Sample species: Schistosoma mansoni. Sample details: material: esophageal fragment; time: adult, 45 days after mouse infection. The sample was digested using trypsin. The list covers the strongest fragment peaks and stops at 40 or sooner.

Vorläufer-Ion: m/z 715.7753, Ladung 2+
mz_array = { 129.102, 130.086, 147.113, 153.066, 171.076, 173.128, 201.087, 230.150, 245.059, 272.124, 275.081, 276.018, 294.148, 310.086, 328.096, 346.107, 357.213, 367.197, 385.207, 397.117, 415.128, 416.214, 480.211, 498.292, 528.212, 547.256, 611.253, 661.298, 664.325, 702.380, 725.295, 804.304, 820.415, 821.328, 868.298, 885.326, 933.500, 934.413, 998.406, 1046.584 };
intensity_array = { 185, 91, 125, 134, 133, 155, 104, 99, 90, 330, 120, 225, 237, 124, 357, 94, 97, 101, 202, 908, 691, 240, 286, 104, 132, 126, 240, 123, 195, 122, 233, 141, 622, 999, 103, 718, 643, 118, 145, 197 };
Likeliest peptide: C[Pyro-carbamidomethyl]TTSIC[Carbamidomethyl]NMGEM[Oxidation]K (medium, 75%)
Observed mass: 1429.536 Da
Fragment ions: 129.102 y1-18, 130.086 y1-17, 147.113 y1, 230.150 y2-64, 245.059 b2, 294.148 y2, 328.096 b3-18, 346.107 b3, 415.128 b4-18, 416.214 y4-64, 480.211 y4, 528.212 b5-18, 547.256 y5-64, 611.253 y5, 661.298 y6-64, 725.295 y6, 821.328 y7-64, 868.298 y7-17, 885.326 y7, 934.413 y8-64, 998.406 y8